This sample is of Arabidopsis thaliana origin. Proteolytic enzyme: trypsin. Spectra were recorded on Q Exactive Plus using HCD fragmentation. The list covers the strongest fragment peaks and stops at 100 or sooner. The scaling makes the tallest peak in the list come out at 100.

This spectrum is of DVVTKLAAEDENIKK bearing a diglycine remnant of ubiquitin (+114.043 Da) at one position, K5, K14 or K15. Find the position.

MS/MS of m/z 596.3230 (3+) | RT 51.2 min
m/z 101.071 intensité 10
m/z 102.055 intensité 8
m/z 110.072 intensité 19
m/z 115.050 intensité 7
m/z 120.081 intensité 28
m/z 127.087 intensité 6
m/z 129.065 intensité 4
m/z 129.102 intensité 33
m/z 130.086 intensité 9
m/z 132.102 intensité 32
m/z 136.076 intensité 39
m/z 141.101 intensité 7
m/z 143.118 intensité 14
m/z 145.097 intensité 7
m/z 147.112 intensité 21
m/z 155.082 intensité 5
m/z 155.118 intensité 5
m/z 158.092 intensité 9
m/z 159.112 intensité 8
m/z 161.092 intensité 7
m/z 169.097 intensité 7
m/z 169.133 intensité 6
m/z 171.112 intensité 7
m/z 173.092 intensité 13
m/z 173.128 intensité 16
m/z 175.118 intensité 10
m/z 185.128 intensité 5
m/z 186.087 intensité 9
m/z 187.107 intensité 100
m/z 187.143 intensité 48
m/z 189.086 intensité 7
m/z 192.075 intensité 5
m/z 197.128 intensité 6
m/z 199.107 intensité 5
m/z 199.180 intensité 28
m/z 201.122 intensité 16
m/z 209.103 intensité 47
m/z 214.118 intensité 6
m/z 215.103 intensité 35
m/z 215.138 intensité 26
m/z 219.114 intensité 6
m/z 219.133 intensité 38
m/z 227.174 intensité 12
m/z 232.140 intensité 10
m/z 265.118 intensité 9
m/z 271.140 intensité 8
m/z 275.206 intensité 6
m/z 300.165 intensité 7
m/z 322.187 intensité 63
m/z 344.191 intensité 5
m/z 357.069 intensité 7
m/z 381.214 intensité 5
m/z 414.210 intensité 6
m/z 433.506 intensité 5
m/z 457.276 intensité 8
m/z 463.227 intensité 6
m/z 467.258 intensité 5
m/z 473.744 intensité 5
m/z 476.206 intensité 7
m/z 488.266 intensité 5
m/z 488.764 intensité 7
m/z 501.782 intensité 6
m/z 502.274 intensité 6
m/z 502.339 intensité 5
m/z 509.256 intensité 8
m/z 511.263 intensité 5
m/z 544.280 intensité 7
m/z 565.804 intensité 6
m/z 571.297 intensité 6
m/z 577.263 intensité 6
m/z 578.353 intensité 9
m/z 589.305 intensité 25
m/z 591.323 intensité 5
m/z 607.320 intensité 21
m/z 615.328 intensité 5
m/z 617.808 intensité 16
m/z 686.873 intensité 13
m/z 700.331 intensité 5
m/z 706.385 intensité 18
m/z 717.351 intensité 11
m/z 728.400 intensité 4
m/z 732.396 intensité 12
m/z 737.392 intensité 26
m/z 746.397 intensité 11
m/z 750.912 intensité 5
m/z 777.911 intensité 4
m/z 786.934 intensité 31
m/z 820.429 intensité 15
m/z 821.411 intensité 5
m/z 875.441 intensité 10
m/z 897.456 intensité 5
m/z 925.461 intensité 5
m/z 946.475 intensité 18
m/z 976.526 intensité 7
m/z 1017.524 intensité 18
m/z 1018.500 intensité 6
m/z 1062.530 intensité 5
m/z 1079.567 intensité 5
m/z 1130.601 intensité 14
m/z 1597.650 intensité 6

The modification is placed on K5, which gives DVVTK(+114.04)LAAEDENIKK. What is seen for y8 at 946.475, y9 at 1017.524 and y10 at 1130.601 fits K5 and does not fit K14. On the basis of y1 at 147.112, y8 at 946.475 and y9 at 1017.524, the site that fits is K5, not K15.

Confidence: very strong, 99%
Assignments: 102.055 (immonium E); 129.102 (y1-H2O); 130.086 (y1-NH3); 147.112 (y1); 187.107 (a2); 215.103 (b2); 275.206 (y2); 457.276 (internal TK(+114.04)L); 473.744 (y8^2+); 502.339 (y4); 509.256 (y9^2+); 565.804 (y10^2+); 686.873 (y11^2+); 700.331 (b12^2+); 728.400 (y6-H2O); 737.392 (y12^2+); 746.397 (y6); 786.934 (y13^2+); 875.441 (y7); 946.475 (y8); 1017.524 (y9); 1130.601 (y10)